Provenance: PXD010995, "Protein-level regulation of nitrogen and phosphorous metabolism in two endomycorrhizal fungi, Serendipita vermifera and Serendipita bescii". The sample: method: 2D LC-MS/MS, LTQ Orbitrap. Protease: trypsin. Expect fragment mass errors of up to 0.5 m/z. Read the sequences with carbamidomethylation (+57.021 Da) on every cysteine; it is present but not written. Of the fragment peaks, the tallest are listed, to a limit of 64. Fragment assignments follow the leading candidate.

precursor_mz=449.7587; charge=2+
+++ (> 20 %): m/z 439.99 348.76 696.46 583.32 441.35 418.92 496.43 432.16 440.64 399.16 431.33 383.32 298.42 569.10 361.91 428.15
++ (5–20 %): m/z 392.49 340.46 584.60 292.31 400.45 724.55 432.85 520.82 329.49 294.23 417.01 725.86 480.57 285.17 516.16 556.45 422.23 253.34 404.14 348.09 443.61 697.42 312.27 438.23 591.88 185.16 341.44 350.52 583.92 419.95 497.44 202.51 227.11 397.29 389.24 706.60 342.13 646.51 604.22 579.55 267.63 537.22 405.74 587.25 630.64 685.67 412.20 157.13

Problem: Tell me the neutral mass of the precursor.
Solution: Neutral mass: 897.503 Da; formula: (m/z − 1.00728) × 2.

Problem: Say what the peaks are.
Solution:
ion	m/z
y2	312.27
y3	383.32
y4	496.43
y5	583.32
y5++	292.31
y6	696.46
y6++	348.76
b7	724.55
y1-H2O	157.13
y2-H2O	294.23
b2-H2O	185.16
b7-H2O	706.60
parent-H2O++	440.64
y4 iso1	497.44
y6 iso1	697.42

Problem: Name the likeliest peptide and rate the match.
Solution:
1. TTISIAHR | near certain